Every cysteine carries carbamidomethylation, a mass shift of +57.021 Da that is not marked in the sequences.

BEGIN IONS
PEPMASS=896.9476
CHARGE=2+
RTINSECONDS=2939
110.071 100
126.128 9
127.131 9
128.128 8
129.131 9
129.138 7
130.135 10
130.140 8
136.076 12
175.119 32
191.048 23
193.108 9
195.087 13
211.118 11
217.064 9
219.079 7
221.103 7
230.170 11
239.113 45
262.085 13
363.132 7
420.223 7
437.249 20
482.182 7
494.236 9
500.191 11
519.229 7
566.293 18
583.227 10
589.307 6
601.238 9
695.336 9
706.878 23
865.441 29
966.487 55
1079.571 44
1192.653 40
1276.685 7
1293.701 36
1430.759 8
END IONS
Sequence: [Carbamyl]-M[Oxidation]ATHTLITGLEEYVR [99%]
Explained intensity: 81% | Species: Homo sapiens | Precursor neutral mass: 1791.881 Da
Fragment matches: imm(H) (110.07), imm(Y) (136.08), y1 (175.12), b1 (191.05), int TH-28 (211.12), int TH-18 (221.10), int TH (239.11), b2 (262.09), b3 (363.13), y3-17 (420.22), y3 (437.25), b4-18 (482.18), b4 (500.19), y4 (566.29), b5-18 (583.23), b5 (601.24), y5 (695.34), y12-18^2+ (706.88), y7 (865.44), y8 (966.49), y9 (1079.57), y10 (1192.65), y11-17 (1276.69), y11 (1293.70), y12 (1430.76)

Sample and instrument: Organism of origin: Homo sapiens. Human lung cancer cell line U1810 was transfected with a miR-372-3p mimic (AAGUGC seed motif) or a control siRNA, in biological triplicate. Proteome changes were measured by TMT-10plex labelling with HiRIEF fractionation to find targets of AAGUGC-microRNAs. Sample details: strain: U1810; material: lung cancer cell line cells; time: 32 h after transfection; method: TMT-10plex, HiRIEF, Q Exactive. The proteins had been digested by trypsin. Peptides were fragmented with HCD.